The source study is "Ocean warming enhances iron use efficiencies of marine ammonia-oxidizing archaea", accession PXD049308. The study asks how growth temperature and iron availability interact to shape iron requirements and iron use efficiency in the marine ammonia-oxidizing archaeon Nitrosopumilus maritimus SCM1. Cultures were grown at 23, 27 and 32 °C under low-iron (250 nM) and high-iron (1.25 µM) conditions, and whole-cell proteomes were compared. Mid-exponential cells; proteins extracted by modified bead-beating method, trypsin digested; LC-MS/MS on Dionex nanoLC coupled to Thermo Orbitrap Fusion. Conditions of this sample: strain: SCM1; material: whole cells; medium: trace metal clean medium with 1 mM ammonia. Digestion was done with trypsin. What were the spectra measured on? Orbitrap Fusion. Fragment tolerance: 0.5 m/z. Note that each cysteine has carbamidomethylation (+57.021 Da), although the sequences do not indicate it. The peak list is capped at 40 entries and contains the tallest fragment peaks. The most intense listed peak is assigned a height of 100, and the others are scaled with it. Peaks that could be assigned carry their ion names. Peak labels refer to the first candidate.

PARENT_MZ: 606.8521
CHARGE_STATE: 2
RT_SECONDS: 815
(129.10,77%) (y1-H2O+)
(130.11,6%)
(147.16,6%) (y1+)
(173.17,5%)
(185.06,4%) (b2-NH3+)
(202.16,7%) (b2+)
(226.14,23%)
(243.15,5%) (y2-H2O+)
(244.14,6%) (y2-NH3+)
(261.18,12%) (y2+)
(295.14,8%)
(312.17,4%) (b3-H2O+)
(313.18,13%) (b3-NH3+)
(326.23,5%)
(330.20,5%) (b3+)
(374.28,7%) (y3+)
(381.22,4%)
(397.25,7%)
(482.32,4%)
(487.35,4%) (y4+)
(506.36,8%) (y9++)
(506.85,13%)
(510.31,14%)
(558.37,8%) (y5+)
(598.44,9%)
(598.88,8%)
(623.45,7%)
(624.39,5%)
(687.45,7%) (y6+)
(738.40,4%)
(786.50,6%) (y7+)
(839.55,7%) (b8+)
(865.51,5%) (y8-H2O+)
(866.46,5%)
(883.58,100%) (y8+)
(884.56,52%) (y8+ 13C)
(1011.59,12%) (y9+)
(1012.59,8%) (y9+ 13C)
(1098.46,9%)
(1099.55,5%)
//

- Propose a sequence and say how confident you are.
  SNKPVEALLNK [0.99]